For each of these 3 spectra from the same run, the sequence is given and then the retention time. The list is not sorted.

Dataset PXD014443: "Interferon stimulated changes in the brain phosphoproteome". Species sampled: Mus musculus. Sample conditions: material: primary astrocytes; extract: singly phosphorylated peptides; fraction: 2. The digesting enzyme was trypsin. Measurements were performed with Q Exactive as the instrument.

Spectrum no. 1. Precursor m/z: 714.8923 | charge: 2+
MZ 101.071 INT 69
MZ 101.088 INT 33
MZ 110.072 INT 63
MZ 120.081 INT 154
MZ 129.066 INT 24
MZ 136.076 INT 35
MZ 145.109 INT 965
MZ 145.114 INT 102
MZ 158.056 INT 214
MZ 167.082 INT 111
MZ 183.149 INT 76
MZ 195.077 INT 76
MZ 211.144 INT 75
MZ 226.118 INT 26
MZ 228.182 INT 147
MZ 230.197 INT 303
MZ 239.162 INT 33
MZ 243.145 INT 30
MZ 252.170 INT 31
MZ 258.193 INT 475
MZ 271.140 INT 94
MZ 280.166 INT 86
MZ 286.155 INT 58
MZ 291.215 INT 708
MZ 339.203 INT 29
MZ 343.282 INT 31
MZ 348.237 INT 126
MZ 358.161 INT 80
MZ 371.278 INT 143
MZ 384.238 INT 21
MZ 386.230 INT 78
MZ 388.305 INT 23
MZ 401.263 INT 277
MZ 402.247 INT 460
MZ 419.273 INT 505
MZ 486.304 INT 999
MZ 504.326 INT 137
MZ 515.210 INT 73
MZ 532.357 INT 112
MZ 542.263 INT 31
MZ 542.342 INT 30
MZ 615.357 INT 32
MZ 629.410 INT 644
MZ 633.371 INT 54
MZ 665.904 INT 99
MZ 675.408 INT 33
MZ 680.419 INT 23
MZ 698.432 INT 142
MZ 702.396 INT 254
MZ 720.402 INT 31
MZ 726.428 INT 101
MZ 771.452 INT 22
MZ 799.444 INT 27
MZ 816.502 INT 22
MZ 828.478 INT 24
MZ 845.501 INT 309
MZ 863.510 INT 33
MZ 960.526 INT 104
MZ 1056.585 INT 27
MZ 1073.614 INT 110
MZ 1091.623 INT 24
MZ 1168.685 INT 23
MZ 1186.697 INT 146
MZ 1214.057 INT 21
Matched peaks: imm Q = 101.07; imm F = 120.08; cleaved tag = 145.11; int(PI-CO) = 183.15; int(PI) = 211.14; a1 = 230.20; b1 = 258.19; y1 = 291.22; int(PIQ) = 339.20; a2 = 343.28; b2 = 371.28; y2-H2O = 401.26; y2-NH3 = 402.25; y2 = 419.27; b3 = 486.30; y3 = 532.36; b4-H2O = 615.36; y4 = 629.41; b4 = 633.37; precursor-H3PO4++ = 665.90; y5-H3PO4 = 698.43; b5-H3PO4 = 702.40; b6-H3PO4 = 799.44; y6-H3PO4 = 845.50; y7-H3PO4 = 960.53; y8-H3PO4 = 1073.61
First choice: [iTRAQ4plex]-LLDFS[Phospho]PIQK[iTRAQ4plex] (confident)
Elution time: 146.9 minutes

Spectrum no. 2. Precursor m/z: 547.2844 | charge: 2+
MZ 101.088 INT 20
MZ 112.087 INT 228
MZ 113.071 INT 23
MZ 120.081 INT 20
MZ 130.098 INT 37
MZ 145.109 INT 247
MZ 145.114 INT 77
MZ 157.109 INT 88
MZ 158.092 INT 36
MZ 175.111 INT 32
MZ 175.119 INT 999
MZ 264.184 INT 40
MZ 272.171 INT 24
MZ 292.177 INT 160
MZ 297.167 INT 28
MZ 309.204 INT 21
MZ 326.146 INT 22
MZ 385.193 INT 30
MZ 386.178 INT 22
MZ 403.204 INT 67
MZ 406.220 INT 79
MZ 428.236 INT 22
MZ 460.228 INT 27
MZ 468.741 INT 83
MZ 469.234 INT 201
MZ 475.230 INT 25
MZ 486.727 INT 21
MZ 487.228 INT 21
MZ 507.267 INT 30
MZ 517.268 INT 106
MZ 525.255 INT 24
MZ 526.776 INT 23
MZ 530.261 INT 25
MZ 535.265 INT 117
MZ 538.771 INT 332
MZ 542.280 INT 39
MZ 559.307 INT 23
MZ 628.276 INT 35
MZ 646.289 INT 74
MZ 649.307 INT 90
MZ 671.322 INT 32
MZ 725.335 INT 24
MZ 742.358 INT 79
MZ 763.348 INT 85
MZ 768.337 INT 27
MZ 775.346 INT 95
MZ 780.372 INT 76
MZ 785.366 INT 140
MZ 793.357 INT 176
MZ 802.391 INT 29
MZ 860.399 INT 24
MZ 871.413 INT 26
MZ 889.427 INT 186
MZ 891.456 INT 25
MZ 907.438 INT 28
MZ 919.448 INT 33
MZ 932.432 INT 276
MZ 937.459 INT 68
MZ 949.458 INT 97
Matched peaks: imm R-NH3 = 112.09; imm F = 120.08; cleaved tag = 145.11; y1-H2O = 157.11; y1-NH3 = 158.09; y1 = 175.12; a1 = 264.18; b1 = 292.18; int(NNR) = 385.19; b2 = 406.22; y3-NH3 = 428.24; b6++ = 460.23; a3 = 507.27; b3 = 535.27; precursor-NH3++ = 538.77; y4-NH3 = 542.28; y4 = 559.31; b4 = 649.31; y5-NH3 = 671.32; b5 = 763.35; y6-NH3 = 785.37; y6 = 802.39; a6 = 891.46; b6 = 919.45
First choice: [iTRAQ4plex]-FNENNRR (confident)
Elution time: 41.0 minutes

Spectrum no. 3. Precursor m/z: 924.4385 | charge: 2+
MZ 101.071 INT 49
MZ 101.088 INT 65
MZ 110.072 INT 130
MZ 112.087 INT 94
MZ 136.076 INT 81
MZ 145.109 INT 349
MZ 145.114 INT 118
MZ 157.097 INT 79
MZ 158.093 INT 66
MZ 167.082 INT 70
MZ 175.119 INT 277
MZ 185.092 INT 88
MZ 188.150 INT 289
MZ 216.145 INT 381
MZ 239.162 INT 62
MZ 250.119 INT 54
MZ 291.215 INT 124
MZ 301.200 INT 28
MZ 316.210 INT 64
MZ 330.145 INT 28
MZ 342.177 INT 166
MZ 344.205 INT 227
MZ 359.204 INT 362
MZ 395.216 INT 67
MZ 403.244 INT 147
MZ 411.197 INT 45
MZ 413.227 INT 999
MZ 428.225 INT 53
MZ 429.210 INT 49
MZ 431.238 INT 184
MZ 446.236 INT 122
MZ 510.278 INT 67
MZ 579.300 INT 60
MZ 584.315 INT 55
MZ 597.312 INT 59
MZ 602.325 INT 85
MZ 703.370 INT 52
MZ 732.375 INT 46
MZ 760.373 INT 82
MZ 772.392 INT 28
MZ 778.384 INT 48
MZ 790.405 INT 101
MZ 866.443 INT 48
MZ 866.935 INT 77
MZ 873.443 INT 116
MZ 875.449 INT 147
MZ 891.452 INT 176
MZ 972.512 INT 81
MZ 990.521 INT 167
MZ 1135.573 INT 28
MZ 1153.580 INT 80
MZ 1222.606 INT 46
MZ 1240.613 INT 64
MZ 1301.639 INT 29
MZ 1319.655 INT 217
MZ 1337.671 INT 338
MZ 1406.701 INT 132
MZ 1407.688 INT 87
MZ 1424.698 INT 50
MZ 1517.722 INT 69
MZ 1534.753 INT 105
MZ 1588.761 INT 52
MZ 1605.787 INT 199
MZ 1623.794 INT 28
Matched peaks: imm Q = 101.07; imm R-NH3 = 112.09; imm Y = 136.08; cleaved tag = 145.11; int(GV) = 157.10; y1-NH3 = 158.09; int(PS-H2O) = 167.08; y1 = 175.12; int(PS) = 185.09; a1 = 188.15; b1 = 216.15; a2 = 316.21; y3-NH3 = 342.18; b2 = 344.21; y3 = 359.20; b3-H3PO4 = 413.23; y4-H2O = 428.23; y4-NH3 = 429.21; y4 = 446.24; b4-H3PO4 = 510.28; y6-H2O = 584.32; b5-H3PO4 = 597.31; y6 = 602.33; y7 = 703.37; b6-H3PO4 = 760.37; y8-H2O = 772.39; y8 = 790.41; y9-H2O = 873.44; precursor-H3PO4++ = 875.45; y9 = 891.45; y10-H2O = 972.51; y10 = 990.52; y11-H2O = 1135.57; y11 = 1153.58; y12-H2O = 1222.61; y12 = 1240.61; y13-H2O = 1319.66; y13 = 1337.67; y14-H3PO4 = 1406.70; y15-H3PO4 = 1534.75
First choice: [iTRAQ4plex]-AQS[Phospho]PSYVTSTGVSPSR (fairly confident) / [iTRAQ4plex]-AQSPS[Phospho]YVTSTGVSPSR (doubtful)
Elution time: 76.5 minutes